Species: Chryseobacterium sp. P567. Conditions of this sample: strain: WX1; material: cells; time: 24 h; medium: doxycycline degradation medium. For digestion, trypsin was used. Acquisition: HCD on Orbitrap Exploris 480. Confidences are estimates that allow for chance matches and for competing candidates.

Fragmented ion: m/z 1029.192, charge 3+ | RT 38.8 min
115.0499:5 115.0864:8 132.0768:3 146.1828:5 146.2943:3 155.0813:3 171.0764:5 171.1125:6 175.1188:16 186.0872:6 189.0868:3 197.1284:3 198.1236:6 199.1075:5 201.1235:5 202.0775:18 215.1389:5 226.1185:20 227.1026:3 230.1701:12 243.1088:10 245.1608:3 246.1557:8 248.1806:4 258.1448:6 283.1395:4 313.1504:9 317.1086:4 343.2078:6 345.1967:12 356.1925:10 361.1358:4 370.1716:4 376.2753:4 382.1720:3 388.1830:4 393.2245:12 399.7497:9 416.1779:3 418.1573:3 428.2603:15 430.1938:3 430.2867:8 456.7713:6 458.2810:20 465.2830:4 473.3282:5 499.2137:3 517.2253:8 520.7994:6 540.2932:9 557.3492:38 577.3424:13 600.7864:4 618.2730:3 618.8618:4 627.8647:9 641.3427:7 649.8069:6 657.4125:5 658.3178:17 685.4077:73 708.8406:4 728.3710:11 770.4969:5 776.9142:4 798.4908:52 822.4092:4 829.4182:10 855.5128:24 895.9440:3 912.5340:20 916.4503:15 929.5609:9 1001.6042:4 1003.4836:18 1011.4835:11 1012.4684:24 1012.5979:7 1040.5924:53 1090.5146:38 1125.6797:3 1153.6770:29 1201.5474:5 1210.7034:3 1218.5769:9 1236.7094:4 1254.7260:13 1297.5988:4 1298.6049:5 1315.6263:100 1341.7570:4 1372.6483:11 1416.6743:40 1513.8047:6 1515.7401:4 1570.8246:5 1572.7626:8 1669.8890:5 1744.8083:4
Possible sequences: {"(+229.16)-DIVQLGGQLTSGDGVTPQSSSTSTFFAR": "99%"}
Modified residues: a TMT 6/10/11-plex tag on the N-terminus | Monoisotopic mass: 3084.5567 Da | Matched intensity: 78% | Cleavages seen: 26 of 27 | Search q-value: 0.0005 | Residues whose order the peaks leave open: G12-D13
Interpreted peaks:
m/z 115.0499: int GG
m/z 171.0764: int TS-H2O
m/z 171.1125: int LG
m/z 175.1188: y1
m/z 186.0872: int GQ
m/z 189.0868: int TS
m/z 197.1284: int LT-H2O
m/z 198.1236: int PQ-CO
m/z 199.1075: int TP
m/z 201.1235: int VT
m/z 215.1389: int LT
m/z 226.1185: int PQ
m/z 230.1701: whole tag
m/z 243.1088: int GGQ
m/z 246.1557: y2
m/z 258.1448: int GVT
m/z 313.1504: int PQS
m/z 317.1086: int SGDG
m/z 345.1967: b1
m/z 356.1925: int QLGG
m/z 361.1358: int TSGD
m/z 393.2245: y3
m/z 430.2867: a2
m/z 458.2810: b2
m/z 540.2932: y4
m/z 557.3492: b3
m/z 600.7864: y11-H2O++
m/z 641.3427: y5
m/z 649.8069: y12-NH3++
m/z 657.4125: a4
m/z 658.3178: y12++
m/z 685.4077: b4
m/z 708.8406: y13++
m/z 728.3710: y6
m/z 770.4969: a5
m/z 798.4908: b5
m/z 829.4182: y7
m/z 855.5128: b6
m/z 912.5340: b7
m/z 916.4503: y8
m/z 1003.4836: y9
m/z 1012.5979: a8
m/z 1040.5924: b8
m/z 1090.5146: y10
m/z 1125.6797: a9
m/z 1153.6770: b9
m/z 1201.5474: y11-NH3
m/z 1218.5769: y11
m/z 1236.7094: b10-H2O
m/z 1254.7260: b10
m/z 1298.6049: y12-NH3
m/z 1315.6263: y12
m/z 1341.7570: b11
m/z 1416.6743: y13
m/z 1513.8047: b13
m/z 1515.7401: y14
m/z 1570.8246: b14
m/z 1572.7626: y15
m/z 1669.8890: b15
m/z 1744.8083: y17